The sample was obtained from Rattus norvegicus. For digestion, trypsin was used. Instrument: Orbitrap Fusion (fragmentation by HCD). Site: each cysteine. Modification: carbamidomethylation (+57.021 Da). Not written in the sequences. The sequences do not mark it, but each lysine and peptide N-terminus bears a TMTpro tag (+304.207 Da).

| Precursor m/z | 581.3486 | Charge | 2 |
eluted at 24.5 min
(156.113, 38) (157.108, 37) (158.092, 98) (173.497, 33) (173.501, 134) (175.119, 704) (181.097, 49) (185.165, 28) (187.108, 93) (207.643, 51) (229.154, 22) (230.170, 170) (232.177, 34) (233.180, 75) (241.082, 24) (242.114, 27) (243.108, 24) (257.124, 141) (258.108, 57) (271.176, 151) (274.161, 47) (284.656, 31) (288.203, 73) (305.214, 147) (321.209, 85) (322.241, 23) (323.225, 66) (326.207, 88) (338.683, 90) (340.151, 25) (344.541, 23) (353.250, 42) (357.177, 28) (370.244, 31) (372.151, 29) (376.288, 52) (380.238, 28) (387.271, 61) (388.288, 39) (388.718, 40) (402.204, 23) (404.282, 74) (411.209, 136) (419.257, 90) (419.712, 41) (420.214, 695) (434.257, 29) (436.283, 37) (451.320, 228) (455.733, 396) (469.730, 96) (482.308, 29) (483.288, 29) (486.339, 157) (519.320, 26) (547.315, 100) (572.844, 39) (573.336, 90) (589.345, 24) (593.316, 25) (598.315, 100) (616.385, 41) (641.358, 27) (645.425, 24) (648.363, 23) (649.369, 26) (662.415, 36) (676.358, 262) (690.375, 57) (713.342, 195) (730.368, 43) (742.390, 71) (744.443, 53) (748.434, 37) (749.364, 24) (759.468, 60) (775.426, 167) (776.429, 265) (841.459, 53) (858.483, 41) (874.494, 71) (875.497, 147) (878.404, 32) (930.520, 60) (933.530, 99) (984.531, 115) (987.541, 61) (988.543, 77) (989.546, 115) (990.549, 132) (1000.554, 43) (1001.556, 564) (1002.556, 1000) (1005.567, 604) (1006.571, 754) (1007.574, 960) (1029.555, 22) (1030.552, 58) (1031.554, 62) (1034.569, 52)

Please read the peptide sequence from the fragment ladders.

The 2+ precursor at m/z 581.3486 corresponds to a neutral mass of 1160.683 Da.

y ladder (C-terminus first), start = water + proton (19.018):
y1 175.119: +156.101 = R
y2 288.203: +113.084 = L/I
y3 387.271: +99.068 = V
y4 486.339: +99.068 = V
How far from the last y ion to MH+? 675.35 = an unread stretch

Stepping through the b ions from the N-terminus, beginning from a proton (1.007):
b1 419.257: +418.250 = N with the terminal +304.21
b2 547.315: +128.058 = Q
b3 676.358: +129.043 = E
b4 775.426: +99.068 = V
b5 874.494: +99.068 = V
(MH+ - H2O) less the final b ion: 269.19 = a gap (could be L/I + R, in either order)

The sequence assigned to this spectrum is NQEVVLR, and its computed mass is 1160.684 Da. The steps do not tell L from I, so the letters chosen there are not shown by the ladders.

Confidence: fairly high
Peak identities:
ion	m/z
y1-H2O	157.108
y1-NH3	158.092
y1	175.119
y2-NH3	271.176
y2	288.203
intact tag	305.214
y3-NH3	370.244
y3	387.271
b1	419.257
y4	486.339
a2	519.320
b2	547.315
a3	648.363
b3	676.358
b4	775.426
b5	874.494